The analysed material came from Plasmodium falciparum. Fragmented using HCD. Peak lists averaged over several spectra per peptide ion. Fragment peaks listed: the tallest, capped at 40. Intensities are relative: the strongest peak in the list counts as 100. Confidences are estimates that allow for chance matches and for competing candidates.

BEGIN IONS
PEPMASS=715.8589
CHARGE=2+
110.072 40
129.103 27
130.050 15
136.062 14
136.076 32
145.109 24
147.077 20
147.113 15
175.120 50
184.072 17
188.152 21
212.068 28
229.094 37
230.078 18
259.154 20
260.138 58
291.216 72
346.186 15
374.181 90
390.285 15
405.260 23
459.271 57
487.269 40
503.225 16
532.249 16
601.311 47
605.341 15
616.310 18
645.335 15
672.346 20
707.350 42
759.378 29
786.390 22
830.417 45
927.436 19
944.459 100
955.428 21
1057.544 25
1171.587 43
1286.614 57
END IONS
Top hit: (itraq4)-DNINANINNER (firm)
PTMs: an iTRAQ 4-plex tag on the N-terminus | Elemental formula: C54[13C]3H95N20[15N]O22 | Theoretical neutral mass: 1429.7032 Da | Explained intensity: 61% | Stretches of unproven order: N8-E10
Interpreted peaks:
145.109: cleaved tag
175.120: y1
229.094: internal-NN
260.138: b1
346.186: a2
374.181: b2
459.271: a3
487.269: b3
532.249: y4
601.311: b4
645.335: y5
672.346: b5
707.350: precursor-NH3++
759.378: y6
786.390: b6
830.417: y7
927.436: y8-NH3
944.459: y8
1057.544: y9
1171.587: y10